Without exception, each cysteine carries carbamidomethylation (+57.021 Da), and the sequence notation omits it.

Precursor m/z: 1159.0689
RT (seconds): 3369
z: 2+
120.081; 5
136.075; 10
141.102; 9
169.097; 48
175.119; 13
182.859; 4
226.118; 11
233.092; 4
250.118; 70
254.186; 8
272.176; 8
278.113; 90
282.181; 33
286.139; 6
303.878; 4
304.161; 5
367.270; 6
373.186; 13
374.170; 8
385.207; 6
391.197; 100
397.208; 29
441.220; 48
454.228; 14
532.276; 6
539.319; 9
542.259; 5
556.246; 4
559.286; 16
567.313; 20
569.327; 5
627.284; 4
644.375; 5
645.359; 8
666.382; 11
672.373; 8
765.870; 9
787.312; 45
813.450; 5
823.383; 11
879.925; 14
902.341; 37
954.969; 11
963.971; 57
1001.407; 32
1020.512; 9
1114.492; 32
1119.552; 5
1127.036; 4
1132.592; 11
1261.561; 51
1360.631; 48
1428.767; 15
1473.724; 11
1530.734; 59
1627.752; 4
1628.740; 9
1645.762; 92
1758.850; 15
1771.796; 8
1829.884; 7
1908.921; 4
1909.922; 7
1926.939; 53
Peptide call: NYLPAIN[Deamidated]GIVFLVDCADHER
Reliability: 99%
Modified residues: deamidation on N7
Chemical formula: C103H157N27O32S
Error: +1.0 ppm
Intensity explained: 90%
Cleavages seen: 18 of 19
Species: Homo sapiens
Assigned peaks: imm(F) (120.081); imm(Y) (136.075); int. PA-CO (141.102); int. PA (169.097); y1+ (175.119); a2+ (250.118); b2+ (278.113); int. LPA (282.181); int. IN[Deamidated]G (286.139); y2+ (304.161); b3-H2O+ (373.186); b3-NH3+ (374.170); int. N[Deamidated]GIV (385.207); b3+ (391.197); int. PAIN[Deamidated] (397.208); y3+ (441.220); int. PAIN[Deamidated]G (454.228); b5-NH3+ (542.259); y4+ (556.246); b5+ (559.286); int. PAIN[Deamidated]GI (567.313); y5+ (627.284); a6+ (644.375); b6+ (672.373); y13++ (765.870); y6+ (787.312); y14++ (823.383); y15++ (879.925); y7+ (902.341); y17-H2O++ (954.969); y17++ (963.971); y8+ (1001.407); y18++ (1020.512); y9+ (1114.492); y10+ (1261.561); y11+ (1360.631); y12+ (1473.724); y13+ (1530.734); y14-H2O+ (1627.752); y14-NH3+ (1628.740); y14+ (1645.762); y15+ (1758.850); y16+ (1829.884); y17-H2O+ (1908.921); y17-NH3+ (1909.922); y17+ (1926.939)

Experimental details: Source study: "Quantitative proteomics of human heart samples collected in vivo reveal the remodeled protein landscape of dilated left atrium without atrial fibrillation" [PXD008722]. Sampled organism(s): Homo sapiens. Recorded for this sample: material: right atrium biopsy; clinical group: mitral valve regurgitation; fraction: 1. Proteins were digested with trypsin. Instrument: Q Exactive, HCD.